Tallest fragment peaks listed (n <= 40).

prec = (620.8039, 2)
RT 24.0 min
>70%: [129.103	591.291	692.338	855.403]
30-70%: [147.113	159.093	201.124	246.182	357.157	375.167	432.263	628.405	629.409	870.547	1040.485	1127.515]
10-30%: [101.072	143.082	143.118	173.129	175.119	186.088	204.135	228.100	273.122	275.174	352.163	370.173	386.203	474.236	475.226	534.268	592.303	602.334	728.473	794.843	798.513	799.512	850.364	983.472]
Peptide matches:
* LSGQYTGPFDR [99%]
Elemental formula: C55H81N15O18
Mass error: +3.9 ppm
Explained intensity: 43%
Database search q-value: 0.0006
Source protein: Uncharacterized protein (SAMN02745219_01085, A0A1M6E0V1)
Residues the ladder does not order: G3-Q4, P8-D10
Peak assignments: 101.07 immonium Q | 173.13 a2 | 175.12 y1 | 186.09 int GQ | 201.12 b2 | 273.12 y2-NH3 | 386.20 b4 | 534.27 y4 | 591.29 y5 | 692.34 y6 | 855.40 y7 | 1040.49 y9 | 1127.52 y10

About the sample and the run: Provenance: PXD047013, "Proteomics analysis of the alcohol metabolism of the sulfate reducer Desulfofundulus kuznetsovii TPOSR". Source organism: Desulfofundulus sp. TPOSR. The sample: strain: TPOSR (DSM 110707); genome: GCF_011393055.1; material: cells; treatment: lactate (20 mM) as electron donor; time: mid-exponential phase. Cleavage enzyme: trypsin. The instrument was Orbitrap Exploris 480, and the fragmentation method was HCD.